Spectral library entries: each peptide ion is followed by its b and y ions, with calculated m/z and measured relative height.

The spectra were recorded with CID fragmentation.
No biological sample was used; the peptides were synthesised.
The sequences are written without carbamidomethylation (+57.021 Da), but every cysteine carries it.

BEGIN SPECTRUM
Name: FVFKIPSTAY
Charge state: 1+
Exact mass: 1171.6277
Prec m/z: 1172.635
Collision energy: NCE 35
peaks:
394.213 0.042 (b3)
522.307 0.230 (b4)
538.251 0.075 (y5)
635.392 1.000 (b5)
651.335 0.081 (y6)
732.444 0.026 (b6)
779.430 0.082 (y7)
819.476 0.026 (b7)
920.524 0.323 (b8)
926.498 0.085 (y8)
991.561 0.673 (b9)
END SPECTRUM

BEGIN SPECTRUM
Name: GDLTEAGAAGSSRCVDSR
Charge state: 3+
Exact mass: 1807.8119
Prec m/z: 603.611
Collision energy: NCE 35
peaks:
173.056 0.003 (b2)
175.119 0.002 (y1)
189.093 0.001 (y3^2)
262.151 0.236 (y2)
286.140 0.062 (b3)
318.642 0.001 (y5^2)
377.178 0.015 (y3)
387.187 0.107 (b4)
396.693 0.023 (y6^2)
440.209 0.050 (y7^2)
476.246 0.008 (y4)
483.725 0.094 (y8^2)
512.235 0.207 (y9^2)
516.230 0.107 (b5)
547.754 0.164 (y10^2)
583.273 0.112 (y11^2)
587.267 0.214 (b6)
587.278 0.214 (b13^2)
611.783 0.284 (y12^2)
636.277 0.036 (y5)
644.289 0.023 (b7)
647.302 0.847 (y13^2)
667.294 0.011 (b14^2)
711.823 1.000 (y14^2)
715.326 0.043 (b8)
762.347 0.886 (y15^2)
774.341 0.089 (b16^2)
786.363 0.054 (b9)
792.378 0.001 (y6)
817.857 0.001 (b17^2)
818.889 0.146 (y16^2)
843.384 0.021 (b10)
876.402 0.001 (y17^2)
879.410 0.001 (y7)
930.416 0.013 (b11)
1017.448 0.004 (b12)
1094.501 0.001 (y10)
1165.538 0.001 (y11)
1173.549 0.001 (b13)
END SPECTRUM

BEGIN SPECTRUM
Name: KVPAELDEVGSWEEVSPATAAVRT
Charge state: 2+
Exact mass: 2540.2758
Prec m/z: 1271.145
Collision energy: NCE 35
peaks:
375.235 0.012 (y3)
396.261 0.003 (b4)
446.272 0.054 (y4)
517.309 0.054 (y5)
525.303 0.021 (b5)
618.357 0.068 (y6)
638.387 0.040 (b6)
656.333 0.017 (b12^2)
689.394 0.021 (y7)
720.854 0.003 (b13^2)
752.376 0.006 (y14^2)
753.414 0.140 (b7)
785.375 0.008 (b14^2)
786.447 0.602 (y8)
830.420 0.006 (y16^2)
873.479 0.889 (y9)
878.425 0.004 (b16^2)
882.457 0.070 (b8)
926.952 0.003 (b17^2)
952.455 0.013 (y18^2)
962.470 0.004 (b18^2)
972.547 0.277 (y10)
981.525 0.212 (b9)
1008.997 0.008 (y19^2)
1038.547 0.073 (b10)
1048.513 0.022 (b20^2)
1073.519 0.012 (y20^2)
1101.590 0.326 (y11)
1125.579 0.078 (b11)
1133.566 0.019 (b22^2)
1157.563 0.688 (y22^2)
1207.098 0.062 (y23^2)
1211.616 0.238 (b23^2)
1230.632 0.359 (y12)
1311.658 0.072 (b12)
1416.712 0.233 (y13)
1440.701 0.103 (b13)
1503.744 0.218 (y14)
1560.765 1.000 (y15)
1569.743 0.107 (b14)
1659.834 0.266 (y16)
1668.812 0.288 (b15)
1755.844 0.180 (b16)
1788.876 0.288 (y17)
1852.896 0.002 (b17)
1903.903 0.143 (y18)
1923.933 0.026 (b18)
END SPECTRUM

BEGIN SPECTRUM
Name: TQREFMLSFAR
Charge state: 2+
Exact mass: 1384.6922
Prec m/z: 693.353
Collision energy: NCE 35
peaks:
230.114 0.036 (b2)
246.156 0.016 (y2)
386.215 0.135 (b3)
393.224 0.062 (y3)
397.187 0.016 (b6^2)
436.228 0.013 (y7^2)
480.257 0.231 (y4)
515.257 0.104 (b4)
570.779 0.154 (b9^2)
578.800 0.156 (y9^2)
593.341 0.273 (y5)
642.830 0.135 (y10^2)
662.326 1.000 (b5)
724.381 0.150 (y6)
793.366 0.060 (b6)
871.449 0.356 (y7)
906.450 0.191 (b7)
993.482 0.094 (b8)
1000.492 0.310 (y8)
1140.551 0.288 (b9)
1156.593 0.029 (y9)
1211.588 0.272 (b10)
END SPECTRUM

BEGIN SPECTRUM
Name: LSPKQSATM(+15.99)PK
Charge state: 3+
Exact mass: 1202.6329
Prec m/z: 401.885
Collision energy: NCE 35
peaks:
147.113 0.005 (y1)
196.104 0.002 (y3^2)
201.123 0.175 (b2)
213.639 0.003 (b4^2)
244.166 0.005 (y2)
277.668 0.001 (b5^2)
282.147 0.002 (y5^2)
298.176 0.003 (b3)
321.184 0.005 (b6^2)
325.663 0.007 (y6^2)
356.703 0.036 (b7^2)
391.201 0.014 (y3)
426.271 0.008 (b4)
453.739 0.009 (y8^2)
480.745 0.021 (b9^2)
492.249 0.052 (y4)
502.266 1.000 (y9^2)
529.271 0.010 (b10^2)
545.782 0.180 (y10^2)
554.330 0.008 (b5)
563.286 0.008 (y5)
641.362 0.002 (b6)
650.318 0.007 (y6)
712.399 0.002 (b7)
778.376 0.007 (y7)
813.446 0.001 (b8)
1003.524 0.001 (y9)
1057.535 0.001 (b10)
END SPECTRUM

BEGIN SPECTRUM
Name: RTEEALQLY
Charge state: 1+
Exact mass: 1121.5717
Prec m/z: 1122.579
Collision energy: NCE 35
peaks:
387.199 0.331 (b3)
423.224 0.019 (y3)
516.241 0.772 (b4)
536.308 0.016 (y4)
587.278 0.196 (b5)
607.345 0.003 (y5)
700.362 0.475 (b6)
736.388 0.004 (y6)
828.421 0.993 (b7)
865.430 0.010 (y7)
941.505 1.000 (b8)
966.478 0.013 (y8)
END SPECTRUM

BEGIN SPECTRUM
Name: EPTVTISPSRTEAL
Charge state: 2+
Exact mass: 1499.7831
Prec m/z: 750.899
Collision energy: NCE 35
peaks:
227.103 0.002 (b2)
328.150 0.006 (b3)
332.182 0.006 (y3)
387.211 0.006 (y7^2)
427.219 0.030 (b4)
430.727 0.005 (y8^2)
433.229 0.023 (y4)
487.269 0.004 (y9^2)
528.266 0.028 (b5)
534.788 0.002 (b10^2)
537.793 0.015 (y10^2)
585.312 0.006 (b11^2)
587.327 0.017 (y11^2)
589.330 0.025 (y5)
637.851 0.038 (y12^2)
641.350 0.125 (b6)
649.833 0.057 (b12^2)
676.362 0.199 (y6)
685.352 0.162 (b13^2)
686.378 0.155 (y13^2)
728.383 0.071 (b7)
773.415 0.611 (y7)
825.435 0.003 (b8)
860.447 1.000 (y8)
912.467 0.001 (b9)
973.531 0.256 (y9)
1068.568 0.018 (b10)
1074.579 0.443 (y10)
1169.616 0.008 (b11)
1173.647 0.026 (y11)
1274.695 0.010 (y12)
1298.659 0.013 (b12)
1369.696 0.002 (b13)
1371.748 0.001 (y13)
END SPECTRUM

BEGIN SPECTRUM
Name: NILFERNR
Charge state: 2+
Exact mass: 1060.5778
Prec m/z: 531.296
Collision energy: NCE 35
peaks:
175.119 0.346 (y1)
228.134 0.778 (b2)
287.656 0.056 (y4^2)
289.162 0.455 (y2)
341.218 0.857 (b3)
361.191 0.261 (y5^2)
387.219 0.079 (b6^2)
417.733 0.809 (y6^2)
444.240 0.129 (b7^2)
445.263 1.000 (y3)
474.275 0.538 (y7^2)
488.287 0.622 (b4)
574.306 0.307 (y4)
617.329 0.282 (b5)
721.374 0.756 (y5)
773.430 0.263 (b6)
834.458 0.619 (y6)
887.473 0.720 (b7)
947.542 0.006 (y7)
END SPECTRUM

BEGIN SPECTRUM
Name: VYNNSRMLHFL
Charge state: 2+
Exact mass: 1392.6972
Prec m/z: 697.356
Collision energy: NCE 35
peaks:
263.139 0.021 (b2)
279.170 0.065 (y2)
377.182 0.007 (b3)
416.229 0.145 (y3)
433.203 0.012 (b7^2)
452.247 0.039 (y7^2)
489.745 0.011 (b8^2)
491.225 0.020 (b4)
509.269 0.110 (y8^2)
529.313 0.034 (y4)
558.274 0.854 (b9^2)
566.290 0.801 (y9^2)
578.257 0.006 (b5)
631.809 1.000 (b10^2)
647.822 0.103 (y10^2)
660.354 0.020 (y5)
734.358 0.056 (b6)
816.455 0.020 (y6)
865.398 0.047 (b7)
903.487 0.023 (y7)
978.483 0.476 (b8)
1017.530 0.041 (y8)
1115.542 0.124 (b9)
1131.573 0.039 (y9)
1294.636 0.005 (y10)
END SPECTRUM

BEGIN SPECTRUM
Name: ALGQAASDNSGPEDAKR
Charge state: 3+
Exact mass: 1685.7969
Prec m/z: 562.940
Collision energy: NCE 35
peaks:
175.119 0.004 (y1)
185.128 0.173 (b2)
187.629 0.006 (y3^2)
242.150 0.036 (b3)
245.143 0.004 (y4^2)
303.214 0.003 (y2)
358.190 0.017 (y6^2)
370.208 0.124 (b4)
374.251 0.025 (y3)
386.701 0.024 (y7^2)
430.217 0.016 (y8^2)
441.246 0.151 (b5)
487.239 0.088 (y9^2)
512.283 0.075 (b6)
544.752 0.084 (y10^2)
588.268 0.298 (y11^2)
599.315 0.016 (b7)
618.321 0.003 (y5)
623.787 0.674 (y12^2)
659.305 1.000 (y13^2)
714.342 0.074 (b8)
715.373 0.050 (y6)
723.334 0.137 (y14^2)
756.850 0.002 (b16^2)
772.395 0.011 (y7)
808.387 0.029 (y16^2)
828.385 0.003 (b9)
859.427 0.005 (y8)
915.417 0.005 (b10)
972.438 0.002 (b11)
973.470 0.019 (y9)
1088.497 0.002 (y10)
1175.529 0.002 (y11)
1198.533 0.001 (b13)
1246.566 0.001 (y12)
1313.560 0.001 (b14)
1317.603 0.001 (y13)
1384.598 0.001 (b15)
END SPECTRUM

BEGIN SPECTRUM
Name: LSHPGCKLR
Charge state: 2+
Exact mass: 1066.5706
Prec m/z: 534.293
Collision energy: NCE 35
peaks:
175.119 0.211 (y1)
201.123 0.129 (b2)
218.121 0.036 (b4^2)
288.203 0.054 (y2)
317.179 0.015 (y5^2)
326.647 0.032 (b6^2)
338.182 0.170 (b3)
365.705 0.180 (y6^2)
390.695 0.078 (b7^2)
416.298 0.076 (y3)
434.235 0.761 (y7^2)
435.235 0.076 (b4)
477.751 0.373 (y8^2)
576.329 0.149 (y4)
633.350 0.382 (y5)
652.287 0.194 (b6)
730.403 1.000 (y6)
780.382 0.066 (b7)
867.462 0.056 (y7)
893.466 0.136 (b8)
954.494 0.009 (y8)
END SPECTRUM

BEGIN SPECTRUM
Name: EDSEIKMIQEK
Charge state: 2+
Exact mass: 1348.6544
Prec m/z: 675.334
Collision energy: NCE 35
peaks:
245.077 0.011 (b2)
276.155 0.041 (y2)
332.109 0.015 (b3)
351.669 0.002 (b6^2)
404.214 0.061 (y3)
417.189 0.006 (b7^2)
445.262 0.138 (y7^2)
461.151 0.062 (b4)
473.731 0.004 (b8^2)
509.784 0.035 (y8^2)
517.298 0.134 (y4)
553.300 1.000 (y9^2)
574.235 0.062 (b5)
602.282 0.031 (b10^2)
610.813 0.213 (y10^2)
648.339 0.341 (y5)
702.330 0.024 (b6)
776.433 0.434 (y6)
833.371 0.050 (b7)
889.518 0.250 (y7)
946.455 0.120 (b8)
1018.560 0.042 (y8)
1074.514 0.050 (b9)
1105.592 0.043 (y9)
1203.556 0.073 (b10)
1220.619 0.005 (y10)
END SPECTRUM

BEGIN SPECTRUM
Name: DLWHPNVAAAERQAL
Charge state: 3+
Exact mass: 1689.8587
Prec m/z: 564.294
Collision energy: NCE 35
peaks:
203.139 0.020 (y2)
229.118 0.022 (b2)
244.153 0.006 (y4^2)
308.674 0.004 (y5^2)
325.158 0.004 (b5^2)
331.198 0.020 (y3)
344.193 0.053 (y6^2)
379.711 0.063 (y7^2)
382.180 0.005 (b6^2)
415.198 0.039 (b3)
415.230 0.039 (y8^2)
431.714 0.045 (b7^2)
464.764 0.016 (y9^2)
467.233 0.197 (b8^2)
487.299 0.087 (y4)
538.270 0.220 (b10^2)
552.257 0.041 (b4)
570.312 0.006 (y11^2)
602.791 0.088 (b11^2)
616.341 0.135 (y5)
638.841 0.010 (y12^2)
649.309 0.007 (b5)
680.841 0.058 (b12^2)
687.378 0.131 (y6)
731.881 0.110 (y13^2)
744.871 0.362 (b13^2)
758.416 0.140 (y7)
763.352 0.009 (b6)
780.389 1.000 (b14^2)
788.423 0.013 (y14^2)
829.453 0.015 (y8)
862.421 0.041 (b7)
928.521 0.002 (y9)
933.458 0.048 (b8)
1004.495 0.030 (b9)
1042.564 0.001 (y10)
1075.532 0.005 (b10)
1139.617 0.001 (y11)
END SPECTRUM